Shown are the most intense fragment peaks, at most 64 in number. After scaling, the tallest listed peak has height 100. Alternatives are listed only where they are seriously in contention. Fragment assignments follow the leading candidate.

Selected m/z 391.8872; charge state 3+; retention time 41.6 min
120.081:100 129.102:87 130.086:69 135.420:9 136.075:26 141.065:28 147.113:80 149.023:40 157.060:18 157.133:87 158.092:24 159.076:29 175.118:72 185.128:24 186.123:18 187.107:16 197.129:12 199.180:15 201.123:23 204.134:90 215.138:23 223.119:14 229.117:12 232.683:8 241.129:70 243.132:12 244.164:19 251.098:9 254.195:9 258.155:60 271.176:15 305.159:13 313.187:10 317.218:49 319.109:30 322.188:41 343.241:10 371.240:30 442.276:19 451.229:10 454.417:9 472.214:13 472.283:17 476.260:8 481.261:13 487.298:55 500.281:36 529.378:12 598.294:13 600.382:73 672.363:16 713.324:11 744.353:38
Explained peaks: {"y1": 147.113, "y2": 204.134, "y3": 317.218, "b2": 258.155, "b3": 371.240, "b3^2": 186.123, "b4": 500.281, "b6": 744.353, "y1-18": 129.102, "y1-17": 130.086, "y2-17": 187.107, "b2-17": 241.129, "a3": 343.241}
Top hit: TRIEEDLLGK
How sure: 0.99
Modifications: none
Molecular formula: C50H88N14O18
Theoretical neutral mass: 1172.6401 Da
Matched intensity: 40%
Bond coverage: 7 of 9
Measured neutral mass: 1172.640 Da
Order taken from the database: T1-R2, E5-D6

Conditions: Species listed for the study: Candida albicans and Proteus mirabilis HI4320. The sample: strain: HI4320; medium: KBM cell culture medium; treatment: none (unconditioned medium); time: 5 h. Protease: trypsin. Acquisition was done on Q Exactive HF.